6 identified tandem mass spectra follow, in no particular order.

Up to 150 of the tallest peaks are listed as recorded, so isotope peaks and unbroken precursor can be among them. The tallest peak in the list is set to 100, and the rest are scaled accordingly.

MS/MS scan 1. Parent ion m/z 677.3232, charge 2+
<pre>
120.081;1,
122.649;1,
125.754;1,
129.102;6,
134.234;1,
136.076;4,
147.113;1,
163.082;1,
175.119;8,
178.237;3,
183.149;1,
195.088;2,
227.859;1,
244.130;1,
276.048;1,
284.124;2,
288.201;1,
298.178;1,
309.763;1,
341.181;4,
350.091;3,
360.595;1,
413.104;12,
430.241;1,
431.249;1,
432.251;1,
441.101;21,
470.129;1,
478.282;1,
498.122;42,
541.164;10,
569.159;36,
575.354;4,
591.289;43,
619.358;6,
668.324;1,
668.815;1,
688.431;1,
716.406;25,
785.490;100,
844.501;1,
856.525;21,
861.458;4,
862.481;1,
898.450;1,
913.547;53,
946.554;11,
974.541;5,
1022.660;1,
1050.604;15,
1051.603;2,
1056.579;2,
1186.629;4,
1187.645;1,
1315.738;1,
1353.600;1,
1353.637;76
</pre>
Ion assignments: 175.119: y1, 195.088: internal HG, 276.048: a2, 288.201: y2, 298.178: internal PLS, 413.104: a3, 441.101: b3, 470.129: a4, 498.122: b4, 541.164: a5, 569.159: b5, 575.354: y5, 668.324: p-H2O++, 668.815: p-NH3++, 688.431: y6, 785.490: y7, 856.525: y8, 913.547: y9, 1050.604: y10, 1051.603: y10 isotope, 1353.637: p
What it could be:
1) C(+39.99)C(+57.02)HGAPLSSILR | 90%
Modified residues: cyclised carbamidomethylation on C1 and carbamidomethylation on C2

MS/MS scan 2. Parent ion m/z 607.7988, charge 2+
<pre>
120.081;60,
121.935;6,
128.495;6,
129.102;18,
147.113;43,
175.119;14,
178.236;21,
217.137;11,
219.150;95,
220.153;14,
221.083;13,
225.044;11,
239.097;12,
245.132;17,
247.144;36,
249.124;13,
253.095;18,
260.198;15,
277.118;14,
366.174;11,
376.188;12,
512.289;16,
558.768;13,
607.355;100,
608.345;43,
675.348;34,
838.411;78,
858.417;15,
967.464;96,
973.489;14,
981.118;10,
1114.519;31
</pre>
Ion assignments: 120.081: immonium F, 129.102: y1-H2O, 147.113: y1, 219.150: a2, 220.153: a2 isotope, 247.144: b2, 249.124: internal FE-CO, 253.095: internal HD, 260.198: y2, 277.118: internal FE, 376.188: b3, 512.289: y4, 675.348: y5, 838.411: y6, 967.464: y7, 1114.519: y8
What it could be:
1) VFEYYHDIK isolated at M+1 | 95%
2) VFEYYHDLK isolated at M+1 | 5%
Modified residues: none

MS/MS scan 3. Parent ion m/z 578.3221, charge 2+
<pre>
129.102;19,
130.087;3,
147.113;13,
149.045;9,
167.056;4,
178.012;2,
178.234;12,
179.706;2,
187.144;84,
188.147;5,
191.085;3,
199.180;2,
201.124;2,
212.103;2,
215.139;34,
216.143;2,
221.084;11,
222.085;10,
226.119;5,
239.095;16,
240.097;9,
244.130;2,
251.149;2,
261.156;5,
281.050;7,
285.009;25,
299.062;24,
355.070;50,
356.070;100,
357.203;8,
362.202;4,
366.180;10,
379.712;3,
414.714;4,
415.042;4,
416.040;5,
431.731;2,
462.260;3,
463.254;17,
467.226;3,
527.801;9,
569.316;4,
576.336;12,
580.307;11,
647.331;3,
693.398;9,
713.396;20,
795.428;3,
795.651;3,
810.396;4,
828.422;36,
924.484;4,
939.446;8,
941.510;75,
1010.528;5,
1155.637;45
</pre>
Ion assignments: 129.102: y1-H2O, 130.087: y1-NH3, 147.113: y1, 187.144: a2, 188.147: a2 isotope, 215.139: b2, 216.143: b2 isotope, 244.130: y2-NH3, 251.149: internal HL, 261.156: y2, 357.203: y6++, 362.202: y3, 366.180: internal IN(+0.98)H, 414.714: y7++, 462.260: y8-H2O++, 463.254: y4, 467.226: internal N(+0.98)HLT, 527.801: y9++, 569.316: p-H2O++, 576.336: y5, 580.307: b5, 693.398: b6, 713.396: y6, 810.396: y7-H2O, 828.422: y7, 924.484: y8-NH3, 941.510: y8, 1155.637: p
What it could be:
1) TLIN(+0.98)HLTTNK | 99%
Modified residues: deamidation on N4

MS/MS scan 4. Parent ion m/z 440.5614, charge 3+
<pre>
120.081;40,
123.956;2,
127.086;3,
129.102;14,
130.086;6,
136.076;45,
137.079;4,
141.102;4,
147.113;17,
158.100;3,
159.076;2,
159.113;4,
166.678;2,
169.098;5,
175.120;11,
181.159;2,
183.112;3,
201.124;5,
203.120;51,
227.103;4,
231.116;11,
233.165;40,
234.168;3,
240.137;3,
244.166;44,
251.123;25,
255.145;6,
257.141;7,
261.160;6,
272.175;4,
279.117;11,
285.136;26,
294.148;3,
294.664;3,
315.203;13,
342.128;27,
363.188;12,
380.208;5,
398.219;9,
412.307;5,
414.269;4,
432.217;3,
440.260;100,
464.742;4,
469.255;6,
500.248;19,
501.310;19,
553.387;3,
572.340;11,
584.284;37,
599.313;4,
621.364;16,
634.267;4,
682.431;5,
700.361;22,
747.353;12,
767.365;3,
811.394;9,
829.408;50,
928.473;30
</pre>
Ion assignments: 120.081: immonium F, 129.102: y1-H2O, 130.086: y1-NH3, 136.076: immonium Y, 137.079: immonium Y isotope, 141.102: internal AP-CO, 147.113: y1, 159.076: internal AS, 169.098: internal AP, 233.165: internal FI-CO, 234.168: internal FI-CO isotope, 244.166: y2, 257.141: a2, 261.160: internal FI, 285.136: b2, 315.203: y3, 380.208: b3-H2O, 398.219: b3, 414.269: y4, 469.255: b4, 501.310: y5, 572.340: y6, 584.284: b5, 747.353: b6
What it could be:
1) HFIADYASVAPK isolated at M+1 | 90%
Modified residues: none

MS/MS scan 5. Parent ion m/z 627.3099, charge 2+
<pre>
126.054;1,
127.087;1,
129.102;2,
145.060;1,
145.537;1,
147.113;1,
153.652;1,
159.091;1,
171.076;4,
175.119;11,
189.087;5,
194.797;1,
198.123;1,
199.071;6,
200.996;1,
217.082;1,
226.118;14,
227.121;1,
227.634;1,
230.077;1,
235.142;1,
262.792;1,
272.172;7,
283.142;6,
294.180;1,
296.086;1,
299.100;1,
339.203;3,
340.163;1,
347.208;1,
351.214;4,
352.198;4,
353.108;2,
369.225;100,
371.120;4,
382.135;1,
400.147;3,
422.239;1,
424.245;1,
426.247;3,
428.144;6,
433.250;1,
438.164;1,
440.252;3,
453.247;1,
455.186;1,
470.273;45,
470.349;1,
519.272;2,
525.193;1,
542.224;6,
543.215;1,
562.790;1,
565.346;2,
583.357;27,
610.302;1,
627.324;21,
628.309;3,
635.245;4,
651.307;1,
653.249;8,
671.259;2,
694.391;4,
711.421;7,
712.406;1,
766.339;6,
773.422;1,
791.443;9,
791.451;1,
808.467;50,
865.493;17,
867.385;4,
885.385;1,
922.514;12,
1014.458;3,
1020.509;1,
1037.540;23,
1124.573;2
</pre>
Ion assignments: 175.119: y1, 189.087: a2, 198.123: internal PQ-CO, 199.071: b2-H2O, 217.082: b2, 226.118: internal PQ, 227.121: internal PQ isotope, 230.077: internal N(+0.98)GG, 272.172: y2, 283.142: internal GPQ, 339.203: internal PQL, 340.163: internal GGPQ, 347.208: y6-H2O++, 351.214: y3-H2O, 352.198: y3-NH3, 369.225: y3, 371.120: b4-H2O, 424.245: y8-H2O++, 428.144: b5-H2O, 433.250: y8++, 440.252: internal PQLT, 453.247: y4-NH3, 470.273: y4, 519.272: y10++, 525.193: b6-H2O, 562.790: y11++, 565.346: y5-H2O, 583.357: y5, 653.249: b7-H2O, 671.259: b7, 694.391: y6-NH3, 711.421: y6, 766.339: b8-H2O, 791.443: y7-NH3, 808.467: y7, 865.493: y8, 867.385: b9-H2O, 922.514: y9, 1020.509: y10-NH3, 1037.540: y10, 1124.573: y11
What it could be:
1) ESN(+0.98)GGPQLTPPR | 99%
Modified residues: deamidation on N3
Taxon: Trichoplusia ni

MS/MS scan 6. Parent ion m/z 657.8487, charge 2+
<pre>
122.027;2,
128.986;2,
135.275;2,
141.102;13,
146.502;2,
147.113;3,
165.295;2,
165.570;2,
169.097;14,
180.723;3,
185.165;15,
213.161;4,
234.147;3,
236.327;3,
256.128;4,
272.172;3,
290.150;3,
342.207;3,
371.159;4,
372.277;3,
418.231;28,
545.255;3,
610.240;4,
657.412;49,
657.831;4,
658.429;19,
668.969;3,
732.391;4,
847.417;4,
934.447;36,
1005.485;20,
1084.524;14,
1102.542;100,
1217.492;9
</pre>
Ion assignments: 141.102: internal PA-CO, 147.113: y1, 169.097: internal PA, 185.165: a2, 213.161: b2, 234.147: y2, 256.128: internal PAS, 371.159: internal PASN(+0.98), 418.231: y4, 732.391: y7, 847.417: y8, 934.447: y9, 1005.485: y10, 1084.524: y11-H2O, 1102.542: y11
What it could be:
1) VLPASN(+0.98)NSLPSSK | 98%
Modified residues: deamidation on N6
Taxon: Trichoplusia ni

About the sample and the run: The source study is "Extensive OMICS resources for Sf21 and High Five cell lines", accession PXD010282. Species in the dataset: Spodoptera frugiperda and Trichoplusia ni. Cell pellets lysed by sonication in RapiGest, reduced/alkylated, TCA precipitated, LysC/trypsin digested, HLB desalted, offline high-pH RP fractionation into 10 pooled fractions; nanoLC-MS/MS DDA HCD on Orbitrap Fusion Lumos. Cleaved with trypsin. Charge deconvolution was applied to those fragments whose charge was readable.